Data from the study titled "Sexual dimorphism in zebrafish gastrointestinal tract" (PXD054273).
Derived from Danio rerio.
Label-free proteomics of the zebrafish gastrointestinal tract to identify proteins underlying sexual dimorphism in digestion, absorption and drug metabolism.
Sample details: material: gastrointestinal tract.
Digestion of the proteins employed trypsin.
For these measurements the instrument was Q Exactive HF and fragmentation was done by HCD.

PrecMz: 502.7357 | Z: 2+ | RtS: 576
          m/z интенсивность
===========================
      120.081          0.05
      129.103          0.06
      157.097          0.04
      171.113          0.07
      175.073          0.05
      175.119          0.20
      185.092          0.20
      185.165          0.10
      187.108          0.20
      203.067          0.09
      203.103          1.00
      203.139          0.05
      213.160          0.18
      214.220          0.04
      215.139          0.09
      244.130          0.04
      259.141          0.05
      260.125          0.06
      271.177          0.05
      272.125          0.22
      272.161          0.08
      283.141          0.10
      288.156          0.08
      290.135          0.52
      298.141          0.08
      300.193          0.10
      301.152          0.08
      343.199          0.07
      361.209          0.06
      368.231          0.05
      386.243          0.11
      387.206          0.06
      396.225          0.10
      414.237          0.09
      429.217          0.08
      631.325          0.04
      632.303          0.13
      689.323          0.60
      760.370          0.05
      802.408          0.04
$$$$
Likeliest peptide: DSIGGSTPDR (prob. 99%)
Modified residues: none; Calculated mass: 1003.4571 Da; Mass error: -0.2 ppm; Bonds covered: 4 of 9; Protein: Sushi domain-containing protein 2 isoform X1 (susd2, A0AC58JNN6); Position in protein: 371-380; Species: Danio rerio; Measured neutral mass: 1003.457 Da; Residues the ladder does not order: D1-S2, G5-D9
Ions assigned: a2 175.073; y1 175.119; b2 203.067; a3 288.156; b3-H2O 298.141; y6 632.303; y7 689.323; y8 802.408